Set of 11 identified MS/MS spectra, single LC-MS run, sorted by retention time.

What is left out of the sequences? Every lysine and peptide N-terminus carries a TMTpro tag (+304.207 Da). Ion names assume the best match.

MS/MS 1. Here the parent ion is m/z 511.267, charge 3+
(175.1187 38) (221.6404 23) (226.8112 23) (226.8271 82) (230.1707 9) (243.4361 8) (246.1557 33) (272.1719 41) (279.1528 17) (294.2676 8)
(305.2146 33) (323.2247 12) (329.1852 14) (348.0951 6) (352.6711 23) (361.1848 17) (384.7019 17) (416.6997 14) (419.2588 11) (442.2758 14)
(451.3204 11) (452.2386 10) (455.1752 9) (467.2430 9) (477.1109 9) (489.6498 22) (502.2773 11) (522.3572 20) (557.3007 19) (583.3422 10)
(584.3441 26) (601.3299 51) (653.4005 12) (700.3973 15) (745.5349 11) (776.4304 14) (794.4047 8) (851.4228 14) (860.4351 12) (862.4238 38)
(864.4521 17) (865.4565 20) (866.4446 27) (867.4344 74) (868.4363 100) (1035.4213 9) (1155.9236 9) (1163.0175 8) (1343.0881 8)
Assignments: y1 = 175.1187; y2 = 272.1719; y5 = 601.3299; y6 = 700.3973; b1 = 442.2758; b1(2+) = 221.6404; b2 = 557.3007; b2(2+) = 279.1528; b3(2+) = 352.6711; b4(2+) = 416.6997; tag ion = 305.2146
Candidate sequences:
  HDM(ox)QVTVEPR (0.99)
Intensity explained: 28%

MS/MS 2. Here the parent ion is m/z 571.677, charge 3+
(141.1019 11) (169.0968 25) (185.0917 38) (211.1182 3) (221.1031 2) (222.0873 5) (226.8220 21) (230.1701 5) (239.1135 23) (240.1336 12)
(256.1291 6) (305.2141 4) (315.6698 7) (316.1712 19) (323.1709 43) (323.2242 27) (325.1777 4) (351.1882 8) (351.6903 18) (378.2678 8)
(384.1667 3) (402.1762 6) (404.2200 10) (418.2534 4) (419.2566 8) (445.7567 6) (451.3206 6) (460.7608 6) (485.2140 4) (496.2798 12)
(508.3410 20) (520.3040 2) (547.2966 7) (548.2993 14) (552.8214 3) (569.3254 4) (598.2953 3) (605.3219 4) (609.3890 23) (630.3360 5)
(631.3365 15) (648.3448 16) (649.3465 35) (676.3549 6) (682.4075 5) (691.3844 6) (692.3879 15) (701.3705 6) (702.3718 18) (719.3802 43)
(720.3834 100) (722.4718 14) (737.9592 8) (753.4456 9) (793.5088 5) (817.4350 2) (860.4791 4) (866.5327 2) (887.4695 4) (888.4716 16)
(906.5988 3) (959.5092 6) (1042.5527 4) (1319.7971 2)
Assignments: y1 = 451.3206; y2 = 508.3410; y3 = 609.3890; y4 = 722.4718; y5 = 793.5088; y6 = 906.5988; b4(2+) = 404.2200; b5(2+) = 460.7608; b6(2+) = 496.2798; b7(2+) = 552.8214; a1 = 378.2678; tag ion = 305.2141
Candidate sequences:
  THYTLALTGK (0.90)
Intensity explained: 14%

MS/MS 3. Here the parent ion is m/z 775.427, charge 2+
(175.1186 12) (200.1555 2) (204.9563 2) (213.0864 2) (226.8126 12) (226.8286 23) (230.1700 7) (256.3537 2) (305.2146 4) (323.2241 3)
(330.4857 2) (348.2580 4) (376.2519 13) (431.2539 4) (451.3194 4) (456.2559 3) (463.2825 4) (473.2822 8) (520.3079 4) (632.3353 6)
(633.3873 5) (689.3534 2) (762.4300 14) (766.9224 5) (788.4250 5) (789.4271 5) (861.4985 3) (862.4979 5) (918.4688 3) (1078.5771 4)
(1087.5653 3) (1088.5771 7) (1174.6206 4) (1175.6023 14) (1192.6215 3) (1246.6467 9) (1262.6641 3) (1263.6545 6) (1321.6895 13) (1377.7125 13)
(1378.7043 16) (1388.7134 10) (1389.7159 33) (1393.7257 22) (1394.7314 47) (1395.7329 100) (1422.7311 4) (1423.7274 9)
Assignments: y1 = 175.1186; y4 = 473.2822; y6 = 689.3534; y7 = 788.4250; y10 = 1087.5653; b1 = 376.2519; b2 = 463.2825; b3 = 520.3079; b4 = 633.3873; b5 = 762.4300; b6 = 861.4985; b10 = 1262.6641; y4-NH3 = 456.2559; a1 = 348.2580; tag ion = 305.2146
Candidate sequences:
  ASGLEVSENAIR (0.99)
Intensity explained: 18%

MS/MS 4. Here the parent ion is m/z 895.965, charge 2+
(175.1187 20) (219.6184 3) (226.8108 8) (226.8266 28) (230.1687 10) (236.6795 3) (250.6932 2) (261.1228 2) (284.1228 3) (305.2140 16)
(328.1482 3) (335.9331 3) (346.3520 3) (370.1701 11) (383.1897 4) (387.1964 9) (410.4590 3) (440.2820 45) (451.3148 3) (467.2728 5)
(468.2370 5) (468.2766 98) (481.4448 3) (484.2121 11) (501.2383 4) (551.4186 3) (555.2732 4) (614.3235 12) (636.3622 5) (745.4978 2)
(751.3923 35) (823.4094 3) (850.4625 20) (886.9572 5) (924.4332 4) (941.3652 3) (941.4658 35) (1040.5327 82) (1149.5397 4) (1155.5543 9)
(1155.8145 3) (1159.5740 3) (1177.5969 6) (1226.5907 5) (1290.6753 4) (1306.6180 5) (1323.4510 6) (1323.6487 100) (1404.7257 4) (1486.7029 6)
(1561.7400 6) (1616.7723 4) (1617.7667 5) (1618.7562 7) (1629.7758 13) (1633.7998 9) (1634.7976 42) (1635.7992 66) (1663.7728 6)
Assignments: y1 = 175.1187; y3 = 387.1964; y4 = 501.2383; y5 = 614.3235; y8 = 941.4658; y9 = 1040.5327; y10 = 1155.5543; y11 = 1226.5907; y12 = 1323.6487; b1 = 468.2766; b3 = 636.3622; b4 = 751.3923; b5 = 850.4625; b8 = 1177.5969; b9 = 1290.6753; b10 = 1404.7257; y3-NH3 = 370.1701; y4-NH3 = 484.2121; y8-NH3 = 924.4332; y12-NH3 = 1306.6180; a1 = 440.2820; precursor-H2O(2+) = 886.9572; internal PAD = 284.1228; internal PTE = 328.1482; internal PADV = 383.1897; internal PTEIN = 555.2732; tag ion = 305.2140
Candidate sequences:
  YPADVPTEINPDR (0.99)
Intensity explained: 67%

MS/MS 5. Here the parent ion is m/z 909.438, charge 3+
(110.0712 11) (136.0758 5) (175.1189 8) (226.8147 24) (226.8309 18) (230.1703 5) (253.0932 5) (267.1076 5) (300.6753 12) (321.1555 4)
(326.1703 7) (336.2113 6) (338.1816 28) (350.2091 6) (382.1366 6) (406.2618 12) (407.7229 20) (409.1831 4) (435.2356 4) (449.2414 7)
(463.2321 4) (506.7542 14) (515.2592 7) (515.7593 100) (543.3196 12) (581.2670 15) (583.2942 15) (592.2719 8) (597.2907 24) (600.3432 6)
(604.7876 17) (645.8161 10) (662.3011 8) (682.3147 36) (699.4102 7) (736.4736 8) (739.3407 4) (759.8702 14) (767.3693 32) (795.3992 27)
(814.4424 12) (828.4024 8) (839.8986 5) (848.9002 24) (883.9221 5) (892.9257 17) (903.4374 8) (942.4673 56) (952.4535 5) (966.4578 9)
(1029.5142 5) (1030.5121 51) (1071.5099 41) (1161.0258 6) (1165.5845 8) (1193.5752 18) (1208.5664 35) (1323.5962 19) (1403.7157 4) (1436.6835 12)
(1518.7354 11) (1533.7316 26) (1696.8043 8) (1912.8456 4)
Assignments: y1 = 175.1189; y2 = 338.1816; y5 = 581.2670; y6 = 682.3147; y7 = 795.3992; y8 = 942.4673; y9 = 1071.5099; y10 = 1208.5664; y10(2+) = 604.7876; y11 = 1323.5962; y11(2+) = 662.3011; y12 = 1436.6835; y13 = 1533.7316; y13(2+) = 767.3693; y14 = 1696.8043; y14(2+) = 848.9002; y20(2+) = 1161.0258; b1 = 406.2618; b2 = 543.3196; b3 = 600.3432; b3(2+) = 300.6753; b4 = 699.4102; b4(2+) = 350.2091; b5 = 814.4424; b5(2+) = 407.7229; b7 = 1030.5121; b7(2+) = 515.7593; b8 = 1193.5752; b8(2+) = 597.2907; b9(2+) = 645.8161; b10 = 1403.7157; b11 = 1518.7354; b11(2+) = 759.8702; b12(2+) = 828.4024; b13(2+) = 892.9257; b14(2+) = 966.4578; y2-NH3 = 321.1555; y14-H2O(2+) = 839.8986; b6-H2O(2+) = 449.2414; b7-H2O(2+) = 506.7542; b13-H2O(2+) = 883.9221; a8 = 1165.5845; precursor-H2O(3+) = 903.4374; internal DH = 253.0932; internal HE = 267.1076; internal PLD = 326.1703; internal DHE = 382.1366; internal HGVD = 409.1831; internal PLDH = 463.2321; internal PLDHE = 592.2719; internal PLDHEF = 739.3407; Imm-H = 110.0712; Imm-Y = 136.0758
Candidate sequences:
  THGVDTDYPLDHEFITGGEYR (0.99)
Intensity explained: 89%

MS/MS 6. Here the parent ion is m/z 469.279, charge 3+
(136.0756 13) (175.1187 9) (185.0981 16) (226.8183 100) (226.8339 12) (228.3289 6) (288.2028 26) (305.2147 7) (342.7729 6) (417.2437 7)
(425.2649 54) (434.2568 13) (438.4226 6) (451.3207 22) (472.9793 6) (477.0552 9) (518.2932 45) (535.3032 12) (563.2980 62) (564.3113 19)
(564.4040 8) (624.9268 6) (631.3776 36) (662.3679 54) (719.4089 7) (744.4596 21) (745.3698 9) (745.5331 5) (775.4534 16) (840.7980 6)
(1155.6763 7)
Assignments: y1 = 175.1187; y2 = 288.2028; y3 = 417.2437; y4 = 518.2932; y5 = 631.3776; y6 = 744.4596; b1 = 434.2568; b2 = 563.2980; b3 = 662.3679; b4 = 775.4534; a2 = 535.3032; tag ion = 305.2147
Candidate sequences:
  EEVLLTEIR (0.99)
Intensity explained: 49%

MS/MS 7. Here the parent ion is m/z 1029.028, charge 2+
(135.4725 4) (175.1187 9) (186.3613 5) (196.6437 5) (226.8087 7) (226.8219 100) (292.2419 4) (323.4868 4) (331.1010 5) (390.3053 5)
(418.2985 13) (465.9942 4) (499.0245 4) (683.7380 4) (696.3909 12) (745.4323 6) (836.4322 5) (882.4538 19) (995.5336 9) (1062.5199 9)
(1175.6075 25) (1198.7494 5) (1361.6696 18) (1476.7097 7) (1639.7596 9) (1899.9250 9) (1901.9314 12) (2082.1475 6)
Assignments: y1 = 175.1187; y7 = 836.4322; y9 = 1062.5199; y10 = 1175.6075; y12 = 1361.6696; y13 = 1476.7097; y14 = 1639.7596; b1 = 418.2985; b3 = 696.3909; b5 = 882.4538; b6 = 995.5336; a1 = 390.3053
Candidate sequences:
  LYDADLPEYNVAVDR (0.99)
Intensity explained: 43%

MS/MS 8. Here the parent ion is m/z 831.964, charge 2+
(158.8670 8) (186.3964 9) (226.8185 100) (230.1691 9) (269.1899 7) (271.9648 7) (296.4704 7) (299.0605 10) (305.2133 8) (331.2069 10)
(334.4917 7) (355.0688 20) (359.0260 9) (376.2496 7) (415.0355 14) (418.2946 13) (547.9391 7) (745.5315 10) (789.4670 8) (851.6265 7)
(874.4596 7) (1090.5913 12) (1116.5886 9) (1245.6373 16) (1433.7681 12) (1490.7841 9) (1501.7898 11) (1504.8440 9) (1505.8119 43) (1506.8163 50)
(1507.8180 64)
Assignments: y3 = 331.2069; y8 = 874.4596; y10 = 1116.5886; y11 = 1245.6373; b1 = 418.2946; b4 = 789.4670; b7 = 1090.5913; tag ion = 305.2133
Candidate sequences:
  IEEITAEIEVGR (0.90)
Intensity explained: 16%

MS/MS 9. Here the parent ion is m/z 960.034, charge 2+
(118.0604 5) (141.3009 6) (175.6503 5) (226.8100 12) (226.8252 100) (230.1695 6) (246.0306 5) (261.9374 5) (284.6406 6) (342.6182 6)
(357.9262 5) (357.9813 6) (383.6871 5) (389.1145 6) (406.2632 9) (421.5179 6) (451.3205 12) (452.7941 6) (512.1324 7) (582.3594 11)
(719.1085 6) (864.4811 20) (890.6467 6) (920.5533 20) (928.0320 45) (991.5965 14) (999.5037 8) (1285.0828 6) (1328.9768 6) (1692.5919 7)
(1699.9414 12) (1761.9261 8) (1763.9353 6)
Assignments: y1 = 451.3205; y2 = 582.3594; y5 = 920.5533; y6 = 991.5965; b1 = 406.2632; b6 = 999.5037; b5-CH4SO = 864.4811; precursor-CH4SO(2+) = 928.0320
Candidate sequences:
  TM(ox)LFDAPLQMK (0.99)
Intensity explained: 35%

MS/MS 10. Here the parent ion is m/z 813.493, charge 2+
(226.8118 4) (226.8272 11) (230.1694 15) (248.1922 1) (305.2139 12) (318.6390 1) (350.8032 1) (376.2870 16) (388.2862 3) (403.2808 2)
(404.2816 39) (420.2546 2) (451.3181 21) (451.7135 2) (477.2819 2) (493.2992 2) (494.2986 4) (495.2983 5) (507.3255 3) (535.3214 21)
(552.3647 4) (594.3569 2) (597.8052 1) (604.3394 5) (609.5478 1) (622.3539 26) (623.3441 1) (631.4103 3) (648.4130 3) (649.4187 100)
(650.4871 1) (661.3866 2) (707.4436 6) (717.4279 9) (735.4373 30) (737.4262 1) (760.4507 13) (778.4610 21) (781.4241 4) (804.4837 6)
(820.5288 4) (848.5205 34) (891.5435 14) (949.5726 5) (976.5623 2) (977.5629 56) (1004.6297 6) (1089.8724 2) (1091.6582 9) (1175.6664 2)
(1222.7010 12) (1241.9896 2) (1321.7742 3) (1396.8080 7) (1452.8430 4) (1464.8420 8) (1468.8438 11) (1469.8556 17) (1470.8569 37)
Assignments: y1 = 451.3181; y2 = 552.3647; y3 = 649.4187; y4 = 778.4610; y5 = 891.5435; y6 = 1004.6297; y7 = 1091.6582; y8 = 1222.7010; b1 = 404.2816; b2 = 535.3214; b3 = 622.3539; b4 = 735.4373; b5 = 848.5205; b6 = 977.5629; b8 = 1175.6664; y3-H2O = 631.4103; y4-H2O = 760.4507; b3-H2O = 604.3394; b4-H2O = 717.4279; a1 = 376.2870; a2 = 507.3255; a3 = 594.3569; a4 = 707.4436; a5 = 820.5288; a6 = 949.5726; precursor-H2O(2+) = 804.4837; tag ion = 305.2139
Candidate sequences:
  VMSLLEPTK (0.99)
Intensity explained: 75%

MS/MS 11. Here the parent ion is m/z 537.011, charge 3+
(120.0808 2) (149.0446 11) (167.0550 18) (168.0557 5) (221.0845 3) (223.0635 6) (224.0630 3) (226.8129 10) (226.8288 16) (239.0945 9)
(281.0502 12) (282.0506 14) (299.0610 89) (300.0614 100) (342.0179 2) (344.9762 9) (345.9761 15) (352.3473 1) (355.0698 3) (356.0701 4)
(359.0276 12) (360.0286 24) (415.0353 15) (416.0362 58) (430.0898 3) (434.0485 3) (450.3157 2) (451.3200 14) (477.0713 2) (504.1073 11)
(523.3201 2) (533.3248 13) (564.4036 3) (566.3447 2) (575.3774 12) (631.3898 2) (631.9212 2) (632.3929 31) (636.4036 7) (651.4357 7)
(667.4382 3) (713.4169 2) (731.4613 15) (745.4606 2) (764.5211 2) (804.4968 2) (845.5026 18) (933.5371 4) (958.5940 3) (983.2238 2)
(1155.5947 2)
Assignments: y1 = 451.3200; y3 = 651.4357; y4 = 764.5211; b2 = 533.3248; b3 = 632.3929; b4 = 731.4613; b5 = 845.5026; b6 = 958.5940
Candidate sequences:
  LDVVNLISK (0.98)
Intensity explained: 17%

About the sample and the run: Enzyme: trypsin. Spectrometer: Orbitrap Fusion Lumos.